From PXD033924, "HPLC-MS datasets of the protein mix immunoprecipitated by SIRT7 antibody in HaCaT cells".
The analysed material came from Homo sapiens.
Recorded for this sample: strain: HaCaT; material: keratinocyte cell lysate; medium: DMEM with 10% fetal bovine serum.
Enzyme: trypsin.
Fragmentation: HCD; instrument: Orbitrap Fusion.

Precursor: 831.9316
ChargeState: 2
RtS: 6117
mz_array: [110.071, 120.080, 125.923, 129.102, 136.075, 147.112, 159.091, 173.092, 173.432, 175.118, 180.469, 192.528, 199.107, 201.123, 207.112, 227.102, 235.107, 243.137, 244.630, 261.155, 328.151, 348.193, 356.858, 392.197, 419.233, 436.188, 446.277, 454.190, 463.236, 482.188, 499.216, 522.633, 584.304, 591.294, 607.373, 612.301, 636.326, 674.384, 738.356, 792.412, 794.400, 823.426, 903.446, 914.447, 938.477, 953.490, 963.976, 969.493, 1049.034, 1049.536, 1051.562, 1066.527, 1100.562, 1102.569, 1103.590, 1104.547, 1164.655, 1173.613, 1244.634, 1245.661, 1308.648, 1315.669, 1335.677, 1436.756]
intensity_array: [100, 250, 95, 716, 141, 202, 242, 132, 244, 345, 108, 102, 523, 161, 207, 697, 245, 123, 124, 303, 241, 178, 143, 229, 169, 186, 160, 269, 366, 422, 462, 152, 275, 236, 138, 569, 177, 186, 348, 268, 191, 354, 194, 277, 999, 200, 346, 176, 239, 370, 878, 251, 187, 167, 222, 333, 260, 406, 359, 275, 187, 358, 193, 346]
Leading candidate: PETGNIISLFQAMNK, 99%
Elemental formula: C73H119N19O23S; Mass error: +2.4 ppm; Protein: Desmoplakin (DSP, P15924); Residues: 2342-2356; Species: Homo sapiens; Observed mass: 1661.849 Da; Residues whose order the peaks leave open: P1-E2, G4-N5, S8-L9
Peak annotations:
120.080 Imm-F
129.102 y1-H2O
147.112 y1
199.107 a2
201.123 internal IS
227.102 b2
261.155 y2
328.151 b3
348.193 internal SLF
392.197 y3
463.236 y4
482.188 b5-NH3
499.216 b5
584.304 a6
591.294 y5
612.301 b6
738.356 y6
794.400 b8-H2O
823.426 parent-NH3++
938.477 y8
1051.562 y9
1164.655 y10
1436.756 y13